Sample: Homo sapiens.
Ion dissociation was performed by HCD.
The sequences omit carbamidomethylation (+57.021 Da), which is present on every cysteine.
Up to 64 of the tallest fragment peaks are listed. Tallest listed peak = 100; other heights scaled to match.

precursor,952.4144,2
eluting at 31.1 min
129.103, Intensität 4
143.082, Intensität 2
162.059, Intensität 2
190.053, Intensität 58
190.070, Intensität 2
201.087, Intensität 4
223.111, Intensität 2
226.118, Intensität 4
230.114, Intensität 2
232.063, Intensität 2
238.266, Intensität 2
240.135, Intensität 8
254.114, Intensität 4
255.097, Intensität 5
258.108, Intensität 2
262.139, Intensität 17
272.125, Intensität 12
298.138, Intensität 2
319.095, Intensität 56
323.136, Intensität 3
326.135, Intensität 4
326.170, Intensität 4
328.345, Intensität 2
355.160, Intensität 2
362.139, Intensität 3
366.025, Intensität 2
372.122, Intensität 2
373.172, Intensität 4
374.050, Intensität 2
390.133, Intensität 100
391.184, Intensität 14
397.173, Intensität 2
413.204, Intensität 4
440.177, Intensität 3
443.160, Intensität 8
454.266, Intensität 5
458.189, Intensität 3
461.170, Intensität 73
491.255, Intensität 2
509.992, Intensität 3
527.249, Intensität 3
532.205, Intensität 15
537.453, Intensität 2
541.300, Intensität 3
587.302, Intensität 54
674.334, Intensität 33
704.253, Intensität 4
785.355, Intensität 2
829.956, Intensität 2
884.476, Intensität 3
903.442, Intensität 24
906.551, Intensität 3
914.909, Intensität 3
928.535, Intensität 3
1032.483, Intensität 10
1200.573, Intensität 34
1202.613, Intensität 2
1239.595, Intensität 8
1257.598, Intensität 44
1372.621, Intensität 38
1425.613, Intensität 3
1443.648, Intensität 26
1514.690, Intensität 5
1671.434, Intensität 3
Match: [+42.0106]-M[+15.9949]EAAADGPAETQSPVEKD [near certain]
Modifications: acetylation on the N-terminus and oxidation on M1; Formula: C77H122N20O34S; Calculated monoisotopic mass: 1902.8153 Da; Precursor mass error: -0.6 ppm; Bond coverage: 13 of 17; Residues the ladder does not order: P8-A9, T11-Q12, P14-V15, K17-D18
Peak assignments:
143.082  internal-AA
162.059  a1
190.053  b1
201.087  internal-EA
226.118  internal-GPA
230.114  internal-TQ
254.114  internal-EAA-H2O
255.097  b2-CH4SO
258.108  internal-AAD
262.139  y2
272.125  internal-EAA
298.138  internal-PAE
319.095  b2
326.135  b3-CH4SO
326.170  internal-PVE
355.160  internal-GPAE
362.139  a3
372.122  b3-H2O
373.172  y3-H2O
390.133  b3
391.184  y3
397.173  b4-CH4SO
413.204  internal-SPVE
443.160  b4-H2O
454.266  internal-PVEK
461.170  b4
527.249  internal-PAETQ
532.205  b5
587.302  y5
674.334  y6
704.253  b7
903.442  y8
1032.483  y9
1200.573  y11
1239.595  y12-H2O
1257.598  y12
1372.621  y13
1443.648  y14
1514.690  y15